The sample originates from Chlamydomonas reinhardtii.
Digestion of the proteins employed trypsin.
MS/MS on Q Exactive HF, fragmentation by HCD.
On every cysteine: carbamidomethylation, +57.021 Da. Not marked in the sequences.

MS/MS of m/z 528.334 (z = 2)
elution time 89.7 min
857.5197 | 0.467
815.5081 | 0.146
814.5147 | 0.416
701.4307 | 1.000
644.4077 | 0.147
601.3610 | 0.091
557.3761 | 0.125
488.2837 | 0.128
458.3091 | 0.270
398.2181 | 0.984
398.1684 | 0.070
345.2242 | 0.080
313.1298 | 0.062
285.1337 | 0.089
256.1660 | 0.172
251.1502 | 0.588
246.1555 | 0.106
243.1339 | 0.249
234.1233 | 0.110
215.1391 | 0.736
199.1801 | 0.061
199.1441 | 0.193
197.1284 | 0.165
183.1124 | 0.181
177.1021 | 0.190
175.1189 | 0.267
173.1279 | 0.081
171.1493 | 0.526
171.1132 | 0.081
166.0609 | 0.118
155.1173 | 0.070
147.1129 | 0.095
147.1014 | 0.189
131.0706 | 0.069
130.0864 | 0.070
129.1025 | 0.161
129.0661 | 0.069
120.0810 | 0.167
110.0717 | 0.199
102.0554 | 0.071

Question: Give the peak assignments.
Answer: 175.1189 (y1), 458.3091 (y4), 557.3761 (y5), 644.4077 (y6), 701.4307 (y7), 857.5197 (y9), 199.1441 (b2), 256.1660 (b3), 171.1493 (a2)

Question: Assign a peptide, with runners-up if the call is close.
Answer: VVGVGSVVALR - 0.99

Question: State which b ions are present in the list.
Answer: b2 and b3.